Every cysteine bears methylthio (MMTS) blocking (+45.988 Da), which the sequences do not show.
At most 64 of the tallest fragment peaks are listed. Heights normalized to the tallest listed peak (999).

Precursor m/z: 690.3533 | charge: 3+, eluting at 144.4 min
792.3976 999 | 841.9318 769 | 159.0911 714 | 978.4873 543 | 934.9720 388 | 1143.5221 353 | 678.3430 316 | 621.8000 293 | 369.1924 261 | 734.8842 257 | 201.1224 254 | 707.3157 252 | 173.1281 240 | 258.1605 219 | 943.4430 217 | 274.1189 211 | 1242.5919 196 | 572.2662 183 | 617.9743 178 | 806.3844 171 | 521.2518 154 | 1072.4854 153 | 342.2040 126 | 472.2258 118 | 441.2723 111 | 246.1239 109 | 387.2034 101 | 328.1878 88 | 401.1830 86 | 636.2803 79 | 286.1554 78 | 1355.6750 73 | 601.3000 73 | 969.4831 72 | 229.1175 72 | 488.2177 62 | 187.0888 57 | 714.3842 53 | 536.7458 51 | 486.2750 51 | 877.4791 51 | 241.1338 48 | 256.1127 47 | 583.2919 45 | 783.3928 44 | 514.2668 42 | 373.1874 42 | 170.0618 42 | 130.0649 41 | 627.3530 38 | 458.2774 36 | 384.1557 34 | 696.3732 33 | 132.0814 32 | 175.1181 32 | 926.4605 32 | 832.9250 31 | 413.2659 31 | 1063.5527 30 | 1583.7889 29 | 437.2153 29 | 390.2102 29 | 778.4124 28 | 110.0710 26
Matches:
- ISWVDLLVAEHVADMTNR - very strong
Modified residues: none | Calculated monoisotopic mass: 2068.0412 Da | Precursor error: -1.5 ppm | Measured neutral mass: 2068.038 Da | Residues whose order the peaks leave open: T16-N17
Annotated peaks:
  175.1181 y1
  390.2102 y3
  521.2518 y4
  636.2803 y5
  707.3157 y6
  806.3844 y7
  943.4430 y8
  472.2258 y8²⁺
  1072.4854 y9
  536.7458 y9²⁺
  1143.5221 y10
  572.2662 y10²⁺
  1242.5919 y11
  621.8000 y11²⁺
  1355.6750 y12
  678.3430 y12²⁺
  734.8842 y13²⁺
  1583.7889 y14
  792.3976 y14²⁺
  841.9318 y15²⁺
  934.9720 y16²⁺
  978.4873 y17²⁺
  201.1224 b2
  387.2034 b3
  486.2750 b4
  601.3000 b5
  714.3842 b6
  373.1874 y3-NH3
  783.3928 y14-H2O²⁺
  832.9250 y15-H2O²⁺
  926.4605 y16-NH3²⁺
  969.4831 y17-H2O²⁺
  369.1924 b3-H2O
  583.2919 b5-H2O
  696.3732 b6-H2O
  173.1281 a2
  458.2774 a4
  229.1175 internal DL
  246.1239 internal SW-CO
  258.1605 internal WV-CO
  274.1189 internal SW
  286.1554 internal WV
  328.1878 internal VDL
  342.2040 internal DLL
  401.1830 internal WVD
  437.2153 internal VAEH
  441.2723 internal VDLL
  488.2177 internal SWVD
  514.2668 internal WVDL
  110.0710 Imm-H
  159.0911 Imm-W

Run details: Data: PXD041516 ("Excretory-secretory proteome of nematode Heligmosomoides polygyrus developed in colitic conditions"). This sample is of Heligmosomoides polygyrus bakeri origin. Sample details: material: excretory-secretory products; time: L4 stage (6 days post infection). Proteins were subjected to digestion with trypsin. Recorded on LTQ Orbitrap Elite.